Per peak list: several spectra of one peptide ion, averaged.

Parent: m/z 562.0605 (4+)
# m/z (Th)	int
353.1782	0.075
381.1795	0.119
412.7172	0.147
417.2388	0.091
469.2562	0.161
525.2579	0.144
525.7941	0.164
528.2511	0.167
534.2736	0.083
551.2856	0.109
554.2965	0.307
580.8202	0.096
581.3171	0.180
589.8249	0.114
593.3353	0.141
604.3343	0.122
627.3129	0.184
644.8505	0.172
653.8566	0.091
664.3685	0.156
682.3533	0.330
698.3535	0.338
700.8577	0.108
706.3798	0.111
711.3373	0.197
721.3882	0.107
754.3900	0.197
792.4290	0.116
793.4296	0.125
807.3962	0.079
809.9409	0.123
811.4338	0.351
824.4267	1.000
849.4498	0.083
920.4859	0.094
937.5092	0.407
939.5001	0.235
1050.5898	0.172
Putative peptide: FAATHVALQQQLIAAQHELR
Reliability: secure, 99%
Modified residues: none
Formula: C100H161N31O28
Cleavages seen: 12 of 19
Order taken from the database: F1-H5, E18-R20
Fragment ions:
y3+ 417.24
y4+ 554.30
y5+ 682.35
y7+ 824.43
y7++ 412.72
y8+ 937.51
y8++ 469.26
y9+ 1050.59
y9++ 525.79
y10++ 589.82
y11++ 653.86
y14++ 809.94
b5+ 528.25
b6+ 627.31
b7+ 698.35
b8+ 811.43
b9+ 939.50
b10++ 534.27
y7-NH3+ 807.40
y8-NH3+ 920.49
y10-H2O++ 580.82
y10-NH3++ 581.32
y11-H2O++ 644.85
b8-H2O+ 793.43
internal AATH 381.18

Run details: Sample: Zea mays. Fragmentation was carried out by CID.